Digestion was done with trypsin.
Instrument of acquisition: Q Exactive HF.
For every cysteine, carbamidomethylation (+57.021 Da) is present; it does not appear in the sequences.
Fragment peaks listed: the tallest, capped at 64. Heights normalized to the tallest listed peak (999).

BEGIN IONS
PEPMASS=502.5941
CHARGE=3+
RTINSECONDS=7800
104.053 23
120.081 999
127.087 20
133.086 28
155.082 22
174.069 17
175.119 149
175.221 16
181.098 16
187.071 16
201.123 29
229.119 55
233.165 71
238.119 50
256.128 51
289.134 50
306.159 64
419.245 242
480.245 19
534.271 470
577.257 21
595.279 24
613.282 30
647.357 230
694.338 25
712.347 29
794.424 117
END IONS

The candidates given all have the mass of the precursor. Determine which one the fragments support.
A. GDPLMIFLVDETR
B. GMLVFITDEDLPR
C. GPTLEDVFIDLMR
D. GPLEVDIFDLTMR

C - GPTLEDVFIDLMR. Matching the b and y ions to the spectrum gives 1 for A, 1 for B, 10 for C and 3 for D.

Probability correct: 0.99
Annotated peaks:
mz,ion
104.05,imm M
120.08,imm F
127.09,a2
155.08,b2
175.12,y1
201.12,int ID-CO
229.12,int ID
238.12,b3-H2O
256.13,b3
289.13,y2-NH3
306.16,y2
419.25,y3
480.25,b5-H2O
534.27,y4
595.28,b6-H2O
613.28,b6
647.36,y5
694.34,b7-H2O
712.35,b7
794.42,y6